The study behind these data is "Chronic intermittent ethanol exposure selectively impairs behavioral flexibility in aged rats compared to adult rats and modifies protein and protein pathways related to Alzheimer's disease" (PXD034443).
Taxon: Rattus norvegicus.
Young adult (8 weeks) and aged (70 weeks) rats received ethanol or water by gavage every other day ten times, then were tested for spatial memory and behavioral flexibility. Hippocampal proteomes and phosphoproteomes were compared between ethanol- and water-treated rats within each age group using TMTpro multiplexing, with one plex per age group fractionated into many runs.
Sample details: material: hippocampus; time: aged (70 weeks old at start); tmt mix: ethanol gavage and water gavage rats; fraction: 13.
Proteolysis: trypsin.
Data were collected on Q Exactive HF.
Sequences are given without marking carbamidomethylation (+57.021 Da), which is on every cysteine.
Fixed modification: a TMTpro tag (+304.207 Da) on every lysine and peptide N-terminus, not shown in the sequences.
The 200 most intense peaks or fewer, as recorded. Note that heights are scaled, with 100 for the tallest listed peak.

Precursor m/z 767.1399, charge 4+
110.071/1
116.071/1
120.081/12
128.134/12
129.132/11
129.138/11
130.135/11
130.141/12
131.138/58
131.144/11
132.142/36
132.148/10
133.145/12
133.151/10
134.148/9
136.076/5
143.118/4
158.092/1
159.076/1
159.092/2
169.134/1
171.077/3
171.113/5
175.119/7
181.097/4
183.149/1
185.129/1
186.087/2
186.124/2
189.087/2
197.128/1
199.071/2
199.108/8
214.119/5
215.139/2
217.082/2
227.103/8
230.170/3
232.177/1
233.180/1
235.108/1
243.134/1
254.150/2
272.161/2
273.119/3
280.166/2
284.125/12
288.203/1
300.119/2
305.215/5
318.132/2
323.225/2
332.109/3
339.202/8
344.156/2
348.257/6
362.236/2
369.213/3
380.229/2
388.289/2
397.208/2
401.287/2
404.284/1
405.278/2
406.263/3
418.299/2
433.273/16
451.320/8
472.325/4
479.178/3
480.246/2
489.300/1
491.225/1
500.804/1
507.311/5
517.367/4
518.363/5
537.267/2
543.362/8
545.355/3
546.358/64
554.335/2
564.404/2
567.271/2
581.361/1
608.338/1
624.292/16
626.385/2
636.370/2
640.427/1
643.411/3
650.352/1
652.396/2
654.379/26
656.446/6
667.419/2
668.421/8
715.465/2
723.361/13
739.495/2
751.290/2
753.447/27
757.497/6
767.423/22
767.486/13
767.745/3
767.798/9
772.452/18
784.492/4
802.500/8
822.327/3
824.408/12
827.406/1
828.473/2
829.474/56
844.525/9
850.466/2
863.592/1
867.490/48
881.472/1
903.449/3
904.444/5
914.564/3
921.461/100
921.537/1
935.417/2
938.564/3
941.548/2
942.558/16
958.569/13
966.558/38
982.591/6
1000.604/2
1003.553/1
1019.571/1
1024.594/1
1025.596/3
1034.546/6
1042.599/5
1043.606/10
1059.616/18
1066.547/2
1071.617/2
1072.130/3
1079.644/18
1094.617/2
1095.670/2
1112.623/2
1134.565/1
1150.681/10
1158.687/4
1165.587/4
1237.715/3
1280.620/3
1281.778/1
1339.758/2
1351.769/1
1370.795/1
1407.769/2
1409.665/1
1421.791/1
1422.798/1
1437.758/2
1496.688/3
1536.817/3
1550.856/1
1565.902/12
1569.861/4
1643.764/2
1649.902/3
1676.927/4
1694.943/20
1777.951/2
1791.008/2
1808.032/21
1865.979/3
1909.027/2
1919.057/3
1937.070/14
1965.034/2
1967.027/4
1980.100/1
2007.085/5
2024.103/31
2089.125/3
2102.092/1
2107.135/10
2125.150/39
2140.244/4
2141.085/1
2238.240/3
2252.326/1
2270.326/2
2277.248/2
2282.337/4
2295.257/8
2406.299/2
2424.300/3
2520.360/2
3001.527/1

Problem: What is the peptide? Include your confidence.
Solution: TTFVNVIASGQFSEDMIPTVGFNMR
Posterior probability: 0.99

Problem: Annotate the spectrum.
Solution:
120.081 immonium F
128.134 reporter
129.132 reporter
129.138 reporter
130.135 reporter
130.141 reporter
131.138 reporter
131.144 reporter
132.142 reporter
132.148 reporter
133.145 reporter
133.151 reporter
134.148 reporter
158.092 y1-NH3
175.119 y1
254.150 int IAS-H2O
272.161 int IAS
273.119 int SGQ
305.215 intact tag
332.109 int SED
344.156 int ASGQ
406.263 b1
479.178 int FSED
489.300 b2-H2O
507.311 b2
567.271 y4
624.292 y5
626.385 a3
636.370 b3-H2O
654.379 b3
723.361 y6
753.447 b4
824.408 y7
850.466 b5-NH3
867.490 b5
903.449 y8-H2O
921.461 y8
938.564 a6
966.558 b6
1034.546 y9
1079.644 b7
1150.681 b8
1165.587 y10
1237.715 b9
1280.620 y11
1409.665 y12
1422.798 b11
1496.688 y13
1569.861 b12
1643.764 y14

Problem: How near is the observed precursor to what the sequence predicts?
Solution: Using the theoretical m/z of 767.1403, one obtains an error of -0.6 ppm.

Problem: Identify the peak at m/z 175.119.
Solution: For m/z 175.119, the assignment is y1: the last residue (R), charge 1+.

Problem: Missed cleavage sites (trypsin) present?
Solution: Zero missed sites.